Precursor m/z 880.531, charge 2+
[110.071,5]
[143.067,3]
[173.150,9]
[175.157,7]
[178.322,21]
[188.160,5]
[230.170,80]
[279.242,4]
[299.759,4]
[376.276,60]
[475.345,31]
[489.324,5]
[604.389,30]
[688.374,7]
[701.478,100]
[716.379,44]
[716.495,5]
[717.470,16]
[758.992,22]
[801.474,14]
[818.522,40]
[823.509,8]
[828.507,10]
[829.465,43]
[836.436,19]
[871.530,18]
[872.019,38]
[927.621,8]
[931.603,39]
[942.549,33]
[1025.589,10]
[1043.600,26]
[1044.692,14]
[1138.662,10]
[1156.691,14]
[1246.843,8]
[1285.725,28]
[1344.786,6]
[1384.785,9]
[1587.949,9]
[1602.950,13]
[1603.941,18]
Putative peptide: NEDK[+229.1629]ILTIEVK[+229.1629], firm
Modifications: a TMT 6/10/11-plex tag on K4 and a TMT 6/10/11-plex tag on K11
Formula: C73[13C]8H140N16[15N]2O24
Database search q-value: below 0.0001
Source protein: DnaJ homolog subfamily B member 1 (DNAJB1, P25685)
Residues: 199-209
Species: Homo sapiens
Peak labels: y8++ at 701.478 | cleaved tag at 230.170 | y1+ at 376.276 | b4+ at 716.379 | b5+ at 829.465 | y5+ at 818.522 | y6+ at 931.603 | prec-NH3++ at 872.019 | b6+ at 942.549 | y2+ at 475.345 | y3+ at 604.389 | b9+ at 1285.725 | b7+ at 1043.600 | y9++ at 758.992 | prec-H2O++ at 871.530 | y4+ at 717.470 | b8+ at 1156.691 | y7+ at 1044.692 | a5+ at 801.474 | b8-H2O+ at 1138.662 | b7-H2O+ at 1025.589 | b10+ at 1384.785 | y10++ at 823.509

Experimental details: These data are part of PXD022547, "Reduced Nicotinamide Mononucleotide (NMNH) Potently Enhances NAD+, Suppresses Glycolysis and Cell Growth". This sample is of Homo sapiens origin. Sample details: material: cultured cells. enzyme=trypsin. Instrument: Orbitrap Fusion Lumos, HCD.